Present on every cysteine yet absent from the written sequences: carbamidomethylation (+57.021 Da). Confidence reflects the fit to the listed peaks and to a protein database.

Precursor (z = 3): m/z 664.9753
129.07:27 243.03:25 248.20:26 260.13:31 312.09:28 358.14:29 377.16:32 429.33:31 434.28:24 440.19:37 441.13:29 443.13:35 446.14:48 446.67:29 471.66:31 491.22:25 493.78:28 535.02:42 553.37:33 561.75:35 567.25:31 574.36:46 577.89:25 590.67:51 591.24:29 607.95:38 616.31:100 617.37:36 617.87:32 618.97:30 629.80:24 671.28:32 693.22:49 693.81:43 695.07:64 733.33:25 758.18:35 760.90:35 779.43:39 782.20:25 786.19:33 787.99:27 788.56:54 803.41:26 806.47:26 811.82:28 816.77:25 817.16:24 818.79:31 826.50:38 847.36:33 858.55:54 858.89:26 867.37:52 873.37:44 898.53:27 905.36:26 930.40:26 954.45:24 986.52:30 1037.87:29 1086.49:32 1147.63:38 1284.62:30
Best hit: VCSQDQECQELGLGNKK - 0.90
Precursor mass error: -0.0 ppm
Explained intensity: 21%
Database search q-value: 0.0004
From protein: VWFA domain-containing protein (Tery_1976, Q113U7)
Protein positions: 58-74
Organism: Trichodesmium erythraeum
Precursor neutral mass: 1991.904 Da
Order taken from the database: V1-C2, S3-E7, E10-L11, G12-L13, G14-K17
Peak identities: y1-H2O 129.07; b2 260.13; y4 446.14; y9²⁺ 493.78; y6 616.31; y6 isotope 617.37; y11-NH3²⁺ or y11-H2O²⁺ 629.80; b7 847.36; y8 858.55; y15²⁺ 867.37; y9 986.52

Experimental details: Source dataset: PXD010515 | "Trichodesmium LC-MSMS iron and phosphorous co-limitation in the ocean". The material is from Trichodesmium erythraeum IMS101. Recorded for this sample: strain: IMS101. The peptides result from digestion with trypsin. Spectra from Orbitrap Fusion. Fragment tolerance: 0.5 m/z.